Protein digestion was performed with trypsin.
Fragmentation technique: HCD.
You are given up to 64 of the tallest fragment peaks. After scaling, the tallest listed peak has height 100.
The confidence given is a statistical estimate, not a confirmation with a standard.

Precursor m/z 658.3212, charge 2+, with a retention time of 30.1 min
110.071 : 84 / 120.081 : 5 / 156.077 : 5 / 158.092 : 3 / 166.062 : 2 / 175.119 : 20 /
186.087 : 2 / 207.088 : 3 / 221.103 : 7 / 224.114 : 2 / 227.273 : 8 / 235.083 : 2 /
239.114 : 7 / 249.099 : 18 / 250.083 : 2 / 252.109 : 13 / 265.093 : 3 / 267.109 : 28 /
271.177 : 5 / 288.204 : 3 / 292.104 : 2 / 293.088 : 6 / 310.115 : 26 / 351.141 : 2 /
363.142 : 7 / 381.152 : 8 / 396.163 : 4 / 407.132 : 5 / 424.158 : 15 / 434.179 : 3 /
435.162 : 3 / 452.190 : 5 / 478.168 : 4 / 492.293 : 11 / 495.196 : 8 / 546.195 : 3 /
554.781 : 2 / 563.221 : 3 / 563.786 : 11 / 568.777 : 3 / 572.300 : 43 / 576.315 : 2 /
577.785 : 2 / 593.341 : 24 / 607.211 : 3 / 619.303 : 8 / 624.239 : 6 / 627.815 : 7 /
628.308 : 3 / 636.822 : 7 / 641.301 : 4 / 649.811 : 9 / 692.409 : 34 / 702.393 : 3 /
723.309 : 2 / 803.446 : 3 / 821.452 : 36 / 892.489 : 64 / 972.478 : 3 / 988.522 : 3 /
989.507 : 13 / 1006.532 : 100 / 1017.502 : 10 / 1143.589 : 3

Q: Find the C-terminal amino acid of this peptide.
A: The residue is arginine (R).

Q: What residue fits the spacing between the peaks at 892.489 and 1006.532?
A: Observed 114.043, residue mass 114.043, matched to asparagine (N).

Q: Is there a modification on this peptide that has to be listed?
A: Yes, namely carbamylation on the N-terminus.

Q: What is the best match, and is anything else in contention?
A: (carb)-EHNAEVTGFIR (confidence 90%)

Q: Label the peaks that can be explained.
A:
| m/z | ion |
|---|---|
| 110.071 | Imm-H |
| 120.081 | Imm-F |
| 158.092 | y1-NH3 |
| 175.119 | y1 |
| 186.087 | int. NA |
| 224.114 | int. HN-CO |
| 252.109 | int. HN |
| 271.177 | y2-NH3 |
| 288.204 | y2 |
| 292.104 | b2-H2O |
| 310.115 | b2 |
| 396.163 | a3 |
| 407.132 | b3-NH3 |
| 424.158 | b3 |
| 452.190 | int. HNAE |
| 478.168 | b4-NH3 |
| 492.293 | y4 |
| 495.196 | b4 |
| 563.786 | y10-NH3(2+) |
| 572.300 | y10(2+) |
| 576.315 | y5-NH3 |
| 593.341 | y5 |
| 607.211 | b5-NH3 |
| 624.239 | b5 |
| 649.811 | precursor-NH3(2+) |
| 692.409 | y6 |
| 723.309 | b6 |
| 803.446 | y7-H2O |
| 821.452 | y7 |
| 892.489 | y8 |
| 988.522 | y9-H2O |
| 989.507 | y9-NH3 |
| 1006.532 | y9 |
| 1143.589 | y10 |

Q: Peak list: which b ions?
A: b2, b3, b4, b5 and b6.

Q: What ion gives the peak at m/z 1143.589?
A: mz=1143.589; ion=y10; description=the last 10 residues (HNAEVTGFIR), charge 1+

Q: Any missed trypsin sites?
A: None.

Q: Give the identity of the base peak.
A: It is y9 at m/z 1006.532: the last 9 residues (NAEVTGFIR), charge 1+.